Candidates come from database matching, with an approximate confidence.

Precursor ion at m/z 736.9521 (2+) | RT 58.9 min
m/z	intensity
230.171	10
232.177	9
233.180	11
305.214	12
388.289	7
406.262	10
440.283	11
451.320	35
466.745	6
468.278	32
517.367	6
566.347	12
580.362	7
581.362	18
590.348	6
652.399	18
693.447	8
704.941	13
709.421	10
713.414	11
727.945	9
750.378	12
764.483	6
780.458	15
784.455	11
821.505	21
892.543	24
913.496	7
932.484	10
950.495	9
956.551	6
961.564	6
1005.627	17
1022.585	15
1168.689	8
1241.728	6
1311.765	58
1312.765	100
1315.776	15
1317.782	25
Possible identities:
* [+304.2071]-YLAGALEK[+304.2071] (99%)
Modified residues: a TMTpro tag on the N-terminus and a TMTpro tag on K8 | Molecular formula: C56[13C]14H115N11[15N]4O18 | Calculated monoisotopic mass: 1471.8896 Da | Mass error: +0.1 ppm | Intensity explained: 41% | Bond coverage: 7 of 7 | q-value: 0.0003 | Protein match: HECT-type E3 ubiquitin transferase (Herc1, E9PZP8) | Position in protein: 3498-3505 | Organism: Mus musculus | Precursor neutral mass: 1471.890 Da
Marked peaks:
  305.214 tag ion
  440.283 a1+
  451.320 y1+
  468.278 b1+
  580.362 y2+
  581.362 b2+
  652.399 b3+
  693.447 y3+
  709.421 b4+
  727.945 parent-H2O++
  764.483 y4+
  780.458 b5+
  821.505 y5+
  892.543 y6+
  1005.627 y7+
  1022.585 b7+

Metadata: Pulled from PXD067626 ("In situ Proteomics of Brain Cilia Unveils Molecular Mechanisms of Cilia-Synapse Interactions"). Organism: Mus musculus. Experimental condition: extract: streptavidin-enriched biotinylated proteins; fraction: fraction 7. The proteins had been digested by trypsin. Frag. method: HCD.